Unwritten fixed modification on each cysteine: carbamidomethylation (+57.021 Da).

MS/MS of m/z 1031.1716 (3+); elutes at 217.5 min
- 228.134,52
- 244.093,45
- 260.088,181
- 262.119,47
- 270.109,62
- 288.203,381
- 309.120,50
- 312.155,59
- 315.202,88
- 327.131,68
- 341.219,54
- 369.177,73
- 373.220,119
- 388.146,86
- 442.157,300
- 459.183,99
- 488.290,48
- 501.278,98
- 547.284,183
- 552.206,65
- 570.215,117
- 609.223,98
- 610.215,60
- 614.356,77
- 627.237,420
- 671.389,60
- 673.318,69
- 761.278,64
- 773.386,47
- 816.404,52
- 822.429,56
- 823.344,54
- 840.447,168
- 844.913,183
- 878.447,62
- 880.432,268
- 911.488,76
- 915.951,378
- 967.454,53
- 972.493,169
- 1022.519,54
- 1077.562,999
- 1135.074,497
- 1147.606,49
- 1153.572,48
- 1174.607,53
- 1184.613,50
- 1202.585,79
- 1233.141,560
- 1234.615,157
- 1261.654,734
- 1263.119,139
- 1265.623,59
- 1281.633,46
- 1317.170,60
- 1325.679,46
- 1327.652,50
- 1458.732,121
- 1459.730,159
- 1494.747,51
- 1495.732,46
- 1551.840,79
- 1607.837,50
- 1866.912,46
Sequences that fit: {"[Gln->pyro-Glu]-QASGDQGPVDPLLAAGSWRPCVLADSGDIR": "99%"}
Modified residues: cyclisation to pyroglutamate on the N-terminus
Molecular formula: C132H207N39O45S
Error: +3.3 ppm
Share of listed intensity explained: 71%
Cleavages seen: 16 of 29
Stretches of unproven order: Q1-S3, P11-L12, S17-R19, P20-D25, S26-D28, I29-R30
What each peak is:
- 228.134,52 ?
- 244.093,45 internal DQ
- 260.088,181 internal SGD
- 262.119,47 ?
- 270.109,62 b3
- 288.203,381 y2
- 309.120,50 b4-H2O
- 312.155,59 internal PVD
- 315.202,88 ?
- 327.131,68 b4
- 341.219,54 ?
- 369.177,73 internal GPVD
- 373.220,119 ?
- 388.146,86 internal SGDQ
- 442.157,300 b5
- 459.183,99 ?
- 488.290,48 ?
- 501.278,98 ?
- 547.284,183 y5
- 552.206,65 b6-H2O
- 570.215,117 b6
- 609.223,98 b7-H2O
- 610.215,60 b7-NH3
- 614.356,77 ?
- 627.237,420 b7
- 671.389,60 ?
- 673.318,69 ?
- 761.278,64 ?
- 773.386,47 ?
- 816.404,52 y14++
- 822.429,56 ?
- 823.344,54 ?
- 840.447,168 ?
- 844.913,183 y15++
- 878.447,62 ?
- 880.432,268 y16++
- 911.488,76 ?
- 915.951,378 y17++
- 967.454,53 ?
- 972.493,169 y18++
- 1022.519,54 ?
- 1077.562,999 y20++
- 1135.074,497 y21++
- 1147.606,49 ?
- 1153.572,48 ?
- 1174.607,53 ?
- 1184.613,50 y22++
- 1202.585,79 y11
- 1233.141,560 y23++
- 1234.615,157 ?
- 1261.654,734 y24++
- 1263.119,139 ?
- 1265.623,59 ?
- 1281.633,46 ?
- 1317.170,60 y25-NH3++
- 1325.679,46 y25++
- 1327.652,50 ?
- 1458.732,121 ?
- 1459.730,159 ?
- 1494.747,51 ?
- 1495.732,46 ?
- 1551.840,79 ?
- 1607.837,50 ?
- 1866.912,46 ?

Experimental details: Proteins were subjected to digestion with trypsin. The peptide ions were fragmented by HCD; the mass spectrometer was Q Exactive.